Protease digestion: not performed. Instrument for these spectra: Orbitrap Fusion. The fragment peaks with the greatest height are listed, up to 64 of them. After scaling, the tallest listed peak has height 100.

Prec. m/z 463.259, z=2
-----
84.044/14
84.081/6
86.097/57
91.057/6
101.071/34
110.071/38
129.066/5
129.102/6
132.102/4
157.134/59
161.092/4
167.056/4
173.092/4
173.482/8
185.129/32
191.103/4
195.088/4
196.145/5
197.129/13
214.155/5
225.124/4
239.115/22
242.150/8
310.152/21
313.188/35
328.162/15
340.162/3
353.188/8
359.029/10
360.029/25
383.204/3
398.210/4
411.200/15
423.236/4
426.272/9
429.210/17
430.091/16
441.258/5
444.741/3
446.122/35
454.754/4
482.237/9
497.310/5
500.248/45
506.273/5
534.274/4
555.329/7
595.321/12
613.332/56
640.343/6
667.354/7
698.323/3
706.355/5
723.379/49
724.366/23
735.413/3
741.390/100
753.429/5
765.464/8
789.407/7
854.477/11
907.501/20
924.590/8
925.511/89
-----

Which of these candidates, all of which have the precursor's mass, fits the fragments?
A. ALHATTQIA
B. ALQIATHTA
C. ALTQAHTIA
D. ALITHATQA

Final answer: B, ALQIATHTA. Matched b and y fragment ions: 5 for A, 12 for B, 5 for C and 3 for D.

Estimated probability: 0.99
Peaks accounted for:
- 191.103: y2 +TA
- 328.162: y3 +H
- 429.210: y4 +T
- 500.248: y5 +A
- 613.332: y6 +I
- 741.390: y7 +Q
- 854.477: y8 +L
- 185.129: b2 +AL
- 313.188: b3 +Q
- 426.272: b4 +I
- 497.310: b5 +A
- 735.413: b7 +TH
- 173.092: y2-18
- 310.152: y3-18
- 411.200: y4-18
- 482.237: y5-18
- 595.321: y6-18
- 723.379: y7-18
- 724.366: y7-17
- 157.134: a2
- 925.511: p
- 214.155: int(LQ-28)
- 239.115: int(TH)
- 242.150: int(LQ)
- 340.162: int(THT)
- 423.236: int(IATH)
- 84.044: imm. Q-17
- 86.097: imm. L/I
- 101.071: imm. Q
- 110.071: imm. H